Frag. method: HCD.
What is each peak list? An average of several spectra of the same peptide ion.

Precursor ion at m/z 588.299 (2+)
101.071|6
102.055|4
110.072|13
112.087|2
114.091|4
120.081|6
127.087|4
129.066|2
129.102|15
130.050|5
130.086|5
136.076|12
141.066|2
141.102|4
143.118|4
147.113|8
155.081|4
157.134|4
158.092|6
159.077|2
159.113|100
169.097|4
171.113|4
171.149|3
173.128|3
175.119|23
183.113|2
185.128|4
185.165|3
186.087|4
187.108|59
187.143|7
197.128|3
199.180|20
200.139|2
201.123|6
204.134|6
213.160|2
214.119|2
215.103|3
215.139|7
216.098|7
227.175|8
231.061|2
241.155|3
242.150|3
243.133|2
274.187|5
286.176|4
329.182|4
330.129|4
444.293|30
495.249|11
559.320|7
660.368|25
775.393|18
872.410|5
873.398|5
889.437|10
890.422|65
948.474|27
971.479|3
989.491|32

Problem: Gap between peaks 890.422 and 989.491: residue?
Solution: Observed 99.069, residue mass 99.068, matched to valine (V).

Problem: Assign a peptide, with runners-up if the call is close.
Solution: SVVN[Deamidated]DTDGIVR
Conf.: 99%
Other candidates: nothing close

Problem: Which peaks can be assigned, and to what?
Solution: Imm-R-NH3 112.087, internal-GI-CO 143.118, y1-NH3 158.092, a2 159.113, b2-H2O 169.097, internal-GI 171.113, y1 175.119, internal-IV-CO 185.165, b2 187.108, internal-IV 213.160, internal-VN[Deamidated] 215.103, internal-N[Deamidated]D 231.061, y2 274.187, b3 286.176, internal-VN[Deamidated]D 330.129, y4 444.293, y9²⁺ 495.249, y5 559.320, y6 660.368, y7 775.393, y8-H2O 872.410, y8-NH3 873.398, y8 890.422, y9-H2O 971.479, y9 989.491

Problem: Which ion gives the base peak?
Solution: The m/z 159.113 peak is a2, meaning the first 2 residues (SV), charge 1+, minus CO.

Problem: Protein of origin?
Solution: Galactitol 1-phosphate 5-dehydrogenase (gatD, P0A9S3), residues 3 to 13.